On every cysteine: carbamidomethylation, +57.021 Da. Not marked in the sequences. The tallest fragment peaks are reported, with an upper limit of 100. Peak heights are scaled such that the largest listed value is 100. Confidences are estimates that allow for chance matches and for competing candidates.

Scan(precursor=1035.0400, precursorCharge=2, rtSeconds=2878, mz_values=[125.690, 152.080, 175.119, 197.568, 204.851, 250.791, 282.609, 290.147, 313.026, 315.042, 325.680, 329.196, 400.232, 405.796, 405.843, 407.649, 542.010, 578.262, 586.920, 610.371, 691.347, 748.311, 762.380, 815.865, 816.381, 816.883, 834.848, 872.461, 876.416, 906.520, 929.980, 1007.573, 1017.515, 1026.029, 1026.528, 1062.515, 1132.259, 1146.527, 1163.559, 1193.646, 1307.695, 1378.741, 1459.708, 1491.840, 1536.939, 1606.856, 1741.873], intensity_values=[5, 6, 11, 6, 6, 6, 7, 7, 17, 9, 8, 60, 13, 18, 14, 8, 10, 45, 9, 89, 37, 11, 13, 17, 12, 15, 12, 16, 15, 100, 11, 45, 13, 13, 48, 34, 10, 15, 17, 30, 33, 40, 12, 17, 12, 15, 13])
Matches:
1) PIDHDLANWTPAQPLAPGR: 99%
Monoisotopic mass: 2068.0490 Da; Bond coverage: 13 of 18; From protein: Breast cancer anti-estrogen resistance protein 1 (BCAR1, P56945); Organism: Homo sapiens; Order not fixed by the main ion series: P1-I2, P11-Q13, P14-L15, P17-G18
Identified fragments: 175.119 = y1, 329.196 = y3, 400.232 = y4, 578.262 = b5, 610.371 = y6, 691.347 = b6, 762.380 = b7, 872.461 = y16(2+), 876.416 = b8, 906.520 = y9, 929.980 = y17(2+), 1007.573 = y10, 1026.029 = prec-H2O(2+), 1026.528 = prec-NH3(2+), 1062.515 = b9, 1146.527 = b10-NH3, 1163.559 = b10, 1193.646 = y11, 1307.695 = y12, 1378.741 = y13, 1459.708 = b13, 1491.840 = y14, 1606.856 = y15

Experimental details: Sample: Homo sapiens. Protease used: trypsin. Fragmentation type: HCD.